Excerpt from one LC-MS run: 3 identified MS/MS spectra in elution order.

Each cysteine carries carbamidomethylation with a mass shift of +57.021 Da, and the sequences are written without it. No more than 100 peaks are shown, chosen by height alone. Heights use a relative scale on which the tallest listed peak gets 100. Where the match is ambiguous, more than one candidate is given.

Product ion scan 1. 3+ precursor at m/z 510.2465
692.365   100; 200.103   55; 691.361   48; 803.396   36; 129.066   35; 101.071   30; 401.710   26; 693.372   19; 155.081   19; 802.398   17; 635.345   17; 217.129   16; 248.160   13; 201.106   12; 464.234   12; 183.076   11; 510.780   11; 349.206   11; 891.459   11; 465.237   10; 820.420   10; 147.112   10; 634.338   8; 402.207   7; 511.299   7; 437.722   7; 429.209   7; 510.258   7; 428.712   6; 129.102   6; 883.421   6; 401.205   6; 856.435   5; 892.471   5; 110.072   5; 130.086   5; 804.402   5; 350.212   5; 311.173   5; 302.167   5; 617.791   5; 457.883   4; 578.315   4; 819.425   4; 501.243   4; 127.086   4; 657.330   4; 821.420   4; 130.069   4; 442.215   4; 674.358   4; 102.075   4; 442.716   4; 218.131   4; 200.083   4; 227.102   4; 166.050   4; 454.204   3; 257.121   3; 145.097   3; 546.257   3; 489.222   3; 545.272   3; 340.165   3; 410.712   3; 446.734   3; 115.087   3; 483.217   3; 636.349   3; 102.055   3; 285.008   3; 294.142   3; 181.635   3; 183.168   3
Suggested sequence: QTVSTEPENASHTK
Conf.: high
Modifications: none | Calculated monoisotopic mass: 1527.7165 Da | Explained intensity: 13%
Marked peaks:
m/z 101.071: a1+
m/z 102.055: immonium E
m/z 102.075: a1+ isotope
m/z 110.072: immonium H
m/z 129.102: y1-H2O+
m/z 130.086: y1-NH3+
m/z 147.112: y1+
m/z 248.160: y2+
m/z 311.173: b3-H2O+
m/z 442.215: y8++
m/z 442.716: y8++ isotope
m/z 657.330: y6+
m/z 883.421: y8+
Probably mixed in: GAAQGGLDTTK, 2+, precursor 509.76. Ions: b2+ 129.066, b3+ 200.103, y3+ 349.206, y4+ 464.234, y6+ 634.338, y7+ 691.361

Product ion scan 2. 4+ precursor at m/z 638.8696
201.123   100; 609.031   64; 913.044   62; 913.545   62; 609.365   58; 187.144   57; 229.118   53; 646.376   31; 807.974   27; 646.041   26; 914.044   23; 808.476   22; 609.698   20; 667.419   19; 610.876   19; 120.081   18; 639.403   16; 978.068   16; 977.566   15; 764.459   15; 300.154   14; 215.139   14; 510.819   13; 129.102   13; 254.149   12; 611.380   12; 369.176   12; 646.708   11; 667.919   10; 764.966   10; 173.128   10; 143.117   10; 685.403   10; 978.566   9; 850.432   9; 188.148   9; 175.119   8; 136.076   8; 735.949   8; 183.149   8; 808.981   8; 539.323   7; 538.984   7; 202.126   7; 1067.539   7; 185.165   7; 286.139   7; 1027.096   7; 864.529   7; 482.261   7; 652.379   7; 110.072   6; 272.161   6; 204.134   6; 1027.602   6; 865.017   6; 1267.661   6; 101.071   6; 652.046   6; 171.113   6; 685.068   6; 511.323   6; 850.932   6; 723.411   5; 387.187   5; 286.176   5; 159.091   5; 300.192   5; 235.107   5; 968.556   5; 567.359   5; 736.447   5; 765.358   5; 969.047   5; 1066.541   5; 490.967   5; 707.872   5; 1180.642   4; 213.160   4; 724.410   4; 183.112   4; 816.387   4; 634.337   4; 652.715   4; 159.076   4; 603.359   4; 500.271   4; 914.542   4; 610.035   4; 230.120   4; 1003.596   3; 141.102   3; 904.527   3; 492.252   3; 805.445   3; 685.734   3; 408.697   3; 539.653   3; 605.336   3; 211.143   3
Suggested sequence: DLASLVEPISGHLSLPPSVRPVLR
Conf.: very high
Modifications: none | Calculated monoisotopic mass: 2551.4486 Da | Explained intensity: 69%
Marked peaks:
m/z 110.072: immonium H
m/z 159.076: internal AS
m/z 175.119: y1+
m/z 183.149: internal PI-CO
m/z 185.165: internal LV-CO
m/z 201.123: a2+
m/z 202.126: a2+ isotope
m/z 211.143: internal PI
m/z 213.160: internal LV
m/z 229.118: b2+
m/z 230.120: b2+ isotope
m/z 272.161: a3+
m/z 300.154: b3+
m/z 300.192: internal SLV
m/z 369.176: b4-H2O+
m/z 387.187: b4+
m/z 482.261: b5-H2O+
m/z 490.967: y13+++
m/z 500.271: b5+
m/z 510.819: y9++
m/z 511.323: y9++ isotope
m/z 538.984: y15+++
m/z 539.323: y15+++ isotope
m/z 539.653: y15+++ 2nd isotope
m/z 567.359: y10++
m/z 605.336: internal PISGHL
m/z 609.031: y17+++
m/z 609.365: y17+++ isotope
m/z 609.698: y17+++ 2nd isotope
m/z 610.035: y17+++ 3rd isotope
m/z 610.876: y11++
m/z 611.380: y11++ isotope
m/z 652.046: y18+++
m/z 652.379: y18+++ isotope
m/z 652.715: y18+++ 2nd isotope
m/z 667.419: y12++
m/z 667.919: y12++ isotope
m/z 685.068: y19+++
m/z 685.403: y19+++ isotope
m/z 685.734: y19+++ 2nd isotope
m/z 735.949: y13++
m/z 736.447: y13++ isotope
m/z 764.459: y14++
m/z 764.966: y14++ isotope
m/z 807.974: y15++
m/z 808.476: y15++ isotope
m/z 808.981: y15++ 2nd isotope
m/z 904.527: y17-NH3++
m/z 913.044: y17++
m/z 913.545: y17++ isotope
m/z 914.044: y17++ 2nd isotope
m/z 914.542: y17++ 3rd isotope
m/z 968.556: y18-H2O++
m/z 977.566: y18++
m/z 978.068: y18++ isotope
m/z 978.566: y18++ 2nd isotope
m/z 1003.596: y9-NH3+
m/z 1027.096: y19++
m/z 1027.602: y19++ isotope

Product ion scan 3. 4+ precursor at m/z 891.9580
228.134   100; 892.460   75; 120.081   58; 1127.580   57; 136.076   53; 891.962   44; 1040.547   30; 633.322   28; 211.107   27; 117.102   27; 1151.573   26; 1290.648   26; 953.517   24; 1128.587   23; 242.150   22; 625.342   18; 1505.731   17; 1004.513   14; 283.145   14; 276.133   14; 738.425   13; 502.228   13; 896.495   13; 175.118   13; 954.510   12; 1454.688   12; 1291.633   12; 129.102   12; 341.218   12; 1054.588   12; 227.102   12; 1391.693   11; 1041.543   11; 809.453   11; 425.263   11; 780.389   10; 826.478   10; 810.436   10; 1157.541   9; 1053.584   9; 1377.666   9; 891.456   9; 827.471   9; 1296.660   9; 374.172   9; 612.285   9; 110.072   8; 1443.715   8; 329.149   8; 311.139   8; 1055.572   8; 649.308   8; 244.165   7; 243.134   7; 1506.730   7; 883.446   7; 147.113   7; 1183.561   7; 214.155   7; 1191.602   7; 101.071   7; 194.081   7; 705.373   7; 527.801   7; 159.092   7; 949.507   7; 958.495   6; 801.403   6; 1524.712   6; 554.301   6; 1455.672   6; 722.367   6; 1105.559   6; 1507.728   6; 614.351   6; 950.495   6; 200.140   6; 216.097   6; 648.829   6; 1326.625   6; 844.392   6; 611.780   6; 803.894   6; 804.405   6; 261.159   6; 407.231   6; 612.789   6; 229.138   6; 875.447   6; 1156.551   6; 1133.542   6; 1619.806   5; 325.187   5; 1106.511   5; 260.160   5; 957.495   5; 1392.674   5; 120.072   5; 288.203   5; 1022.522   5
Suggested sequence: VQIGALTYSNHPEILFYLNTYSSGSAIAEHLR
Conf.: very high
Modifications: none | Calculated monoisotopic mass: 3563.8049 Da | Explained intensity: 53%
Marked peaks:
m/z 101.071: immonium Q
m/z 110.072: immonium H
m/z 120.081: immonium F
m/z 136.076: immonium Y
m/z 175.118: y1+
m/z 200.140: a2+
m/z 211.107: b2-NH3+
m/z 214.155: internal QI-CO
m/z 216.097: internal NT
m/z 227.102: internal PE
m/z 228.134: b2+
m/z 229.138: b2+ isotope
m/z 242.150: internal QI
m/z 243.134: internal EI
m/z 261.159: internal LF
m/z 283.145: internal FY-CO
m/z 288.203: y2+
m/z 311.139: internal FY
m/z 341.218: b3+
m/z 425.263: y3+
m/z 554.301: y4+
m/z 625.342: y5+
m/z 738.425: y6+
m/z 801.403: y15-NH3++
m/z 891.962: p++++
m/z 896.495: y8+
m/z 953.517: y9+
m/z 1040.547: y10+
m/z 1041.543: y10+ isotope
m/z 1127.580: y11+
m/z 1128.587: y11+ isotope
m/z 1290.648: y12+
m/z 1391.693: y13+
m/z 1505.731: y14+
m/z 1506.730: y14+ isotope
m/z 1507.728: y14+ 2nd isotope

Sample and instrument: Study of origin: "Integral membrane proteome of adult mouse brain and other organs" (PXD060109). The specimen is from Mus musculus. The sample: genotype: wild type; material: bladder; extract: integral membrane fraction (carbonate-extracted); time: adult. For digestion, trypsin was used.